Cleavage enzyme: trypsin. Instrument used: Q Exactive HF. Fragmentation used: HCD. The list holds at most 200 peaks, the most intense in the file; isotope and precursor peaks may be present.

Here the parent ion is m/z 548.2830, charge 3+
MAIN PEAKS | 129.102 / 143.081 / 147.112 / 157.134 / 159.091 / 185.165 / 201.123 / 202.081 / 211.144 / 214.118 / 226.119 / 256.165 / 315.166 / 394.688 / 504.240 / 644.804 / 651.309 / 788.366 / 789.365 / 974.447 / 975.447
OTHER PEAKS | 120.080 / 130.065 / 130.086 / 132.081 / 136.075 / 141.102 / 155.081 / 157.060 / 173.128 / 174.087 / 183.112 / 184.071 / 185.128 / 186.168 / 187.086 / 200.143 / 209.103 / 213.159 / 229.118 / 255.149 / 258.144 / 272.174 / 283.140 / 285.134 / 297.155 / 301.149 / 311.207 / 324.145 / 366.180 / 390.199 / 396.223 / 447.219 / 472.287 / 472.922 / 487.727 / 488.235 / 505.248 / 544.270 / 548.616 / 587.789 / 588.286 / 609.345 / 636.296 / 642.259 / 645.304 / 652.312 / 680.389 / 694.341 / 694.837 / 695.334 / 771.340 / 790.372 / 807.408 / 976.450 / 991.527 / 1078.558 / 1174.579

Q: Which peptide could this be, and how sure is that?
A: AALVNSLWHFGGNEK
Conf.: 99%

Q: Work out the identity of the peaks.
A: y1 at 147.112, y3 at 390.199, y4 at 447.219, y5 at 504.240, y6 at 651.309, y7 at 788.366, y7++ at 394.688, y8 at 974.447, y8++ at 487.727, y9++ at 544.270, y10++ at 587.789, y11++ at 644.804, y12++ at 694.341, b2 at 143.081, b3 at 256.165, y1-H2O at 129.102, y1-NH3 at 130.086, y2-H2O at 258.144, y3-NH3++ at 187.086, y7-NH3 at 771.340, y11-NH3++ at 636.296, int AL-CO at 157.134, int SL-CO at 173.128, int NS-CO at 174.087, int SL-H2O at 183.112, int NS-H2O at 184.071, int AL at 185.128, int LV-CO at 185.165, int SL at 201.123, int NS at 202.081, int LV at 213.159, int VN at 214.118, int VNS-H2O at 283.140, int HF at 285.134, int NSL-H2O at 297.155, int VNS at 301.149, int NSL at 315.166, int WH at 324.145, Imm-F at 120.080, Imm-W at 159.091, int LV-CO 13C at 186.168, y5 13C at 505.248, y10++ 13C at 588.286, y11++ 13C at 645.304, y6 13C at 652.312, y12++ 13C at 694.837, y12++ 13C2 at 695.334, y7 13C at 789.365, y7 13C2 at 790.372, y8 13C at 975.447, y8 13C2 at 976.450

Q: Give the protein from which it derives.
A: Glycine N-acyltransferase-like protein Keg1 (Keg1, Q9DCY0), residues 177 to 191.